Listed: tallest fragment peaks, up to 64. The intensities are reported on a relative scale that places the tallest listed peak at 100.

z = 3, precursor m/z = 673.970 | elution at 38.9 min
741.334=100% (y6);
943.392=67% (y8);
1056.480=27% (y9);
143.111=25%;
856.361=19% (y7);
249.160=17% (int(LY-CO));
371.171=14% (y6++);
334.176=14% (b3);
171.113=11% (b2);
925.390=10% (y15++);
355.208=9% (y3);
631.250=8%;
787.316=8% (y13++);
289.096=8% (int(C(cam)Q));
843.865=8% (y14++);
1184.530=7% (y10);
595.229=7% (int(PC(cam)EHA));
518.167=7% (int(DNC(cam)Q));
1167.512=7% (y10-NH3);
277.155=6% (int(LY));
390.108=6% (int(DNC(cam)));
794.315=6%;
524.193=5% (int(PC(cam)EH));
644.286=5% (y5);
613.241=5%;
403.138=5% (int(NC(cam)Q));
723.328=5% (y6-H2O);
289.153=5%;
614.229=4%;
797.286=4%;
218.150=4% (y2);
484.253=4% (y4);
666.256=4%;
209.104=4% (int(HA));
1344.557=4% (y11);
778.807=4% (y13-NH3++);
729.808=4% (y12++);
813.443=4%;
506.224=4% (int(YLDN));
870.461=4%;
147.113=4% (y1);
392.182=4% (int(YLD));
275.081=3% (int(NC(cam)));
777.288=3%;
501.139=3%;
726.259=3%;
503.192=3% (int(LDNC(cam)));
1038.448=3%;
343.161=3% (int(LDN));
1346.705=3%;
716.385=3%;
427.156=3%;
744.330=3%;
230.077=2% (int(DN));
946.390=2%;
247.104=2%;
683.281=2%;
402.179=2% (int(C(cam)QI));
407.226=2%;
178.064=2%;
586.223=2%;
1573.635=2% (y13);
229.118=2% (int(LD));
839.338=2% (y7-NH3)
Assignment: GLYLDNC(cam)QISDPC(cam)EHAK [almost certain, 99%]
Modified residues: carbamidomethylation on C7 and carbamidomethylation on C13
Molecular formula: C84H130N24O30S2
Theoretical neutral mass: 2018.8826 Da
Bond coverage: 15 of 16
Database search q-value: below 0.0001
Measured neutral mass: 2018.888 Da
Order taken from the database: G1-L2

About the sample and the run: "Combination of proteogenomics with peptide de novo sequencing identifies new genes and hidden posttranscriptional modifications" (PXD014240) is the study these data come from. The sample analysed here came from Sordaria macrospora. Experimental condition: strain: R19027 (wild type); genotype: wild type; genome: PRJNA391581; material: mycelium; time: 7 days; medium: BMM liquid medium; method: trypsin digestion, pH 8. enzyme=trypsin.